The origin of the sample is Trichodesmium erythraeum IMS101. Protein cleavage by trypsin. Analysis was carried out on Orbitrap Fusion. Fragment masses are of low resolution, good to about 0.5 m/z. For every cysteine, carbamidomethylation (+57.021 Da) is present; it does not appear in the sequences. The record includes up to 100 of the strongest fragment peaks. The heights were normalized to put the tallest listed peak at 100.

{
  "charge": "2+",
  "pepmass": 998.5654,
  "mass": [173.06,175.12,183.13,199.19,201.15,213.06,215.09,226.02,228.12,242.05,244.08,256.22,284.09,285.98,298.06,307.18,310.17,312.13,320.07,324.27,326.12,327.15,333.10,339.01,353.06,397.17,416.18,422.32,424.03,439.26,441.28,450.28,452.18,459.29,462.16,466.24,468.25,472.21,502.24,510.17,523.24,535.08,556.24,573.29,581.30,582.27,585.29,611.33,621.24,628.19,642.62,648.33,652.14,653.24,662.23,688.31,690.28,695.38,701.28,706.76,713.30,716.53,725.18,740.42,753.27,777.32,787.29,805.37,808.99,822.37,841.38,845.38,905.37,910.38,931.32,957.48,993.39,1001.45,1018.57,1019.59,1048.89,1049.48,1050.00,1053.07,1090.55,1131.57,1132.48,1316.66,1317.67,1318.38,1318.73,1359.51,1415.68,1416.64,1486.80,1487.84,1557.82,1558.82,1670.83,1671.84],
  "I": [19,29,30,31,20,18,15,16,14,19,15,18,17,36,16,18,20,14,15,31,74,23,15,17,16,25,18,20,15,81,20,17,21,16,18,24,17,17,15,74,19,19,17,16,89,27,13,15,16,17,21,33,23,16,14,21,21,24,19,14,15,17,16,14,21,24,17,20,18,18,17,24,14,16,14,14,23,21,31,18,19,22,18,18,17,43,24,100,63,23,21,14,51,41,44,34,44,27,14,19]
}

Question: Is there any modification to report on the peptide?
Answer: No, none.

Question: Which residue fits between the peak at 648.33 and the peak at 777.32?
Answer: The residue matching the gap of 128.99 is glutamate (E), residue mass 129.04.

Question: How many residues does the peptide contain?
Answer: The peptide is 18 residues long.

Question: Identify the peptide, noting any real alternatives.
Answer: DPILAAVGQLQLEVVQFR
Estimated confidence: 99%

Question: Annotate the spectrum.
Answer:
- y11+, 1316.66
- b6+, 581.30
- b4+, 439.26
- b3+, 326.12
- b5+, 510.17
- y11+ isotope, 1317.67
- y12+, 1415.68
- y14+, 1557.82
- y13+, 1486.80
- y9+, 1131.57
- y12+ isotope, 1416.64
- y13+ isotope, 1487.84
- y5+, 648.33
- y8+, 1018.57
- y1+, 175.12
- b6+ isotope, 582.27
- y14+ isotope, 1558.82
- y6+, 777.32
- y9+ isotope, 1132.48
- y8-NH3+, 1001.45
- b2+, 213.06
- y8+ isotope, 1019.59
- y3+, 450.28
- a3+, 298.06
- y15+, 1670.83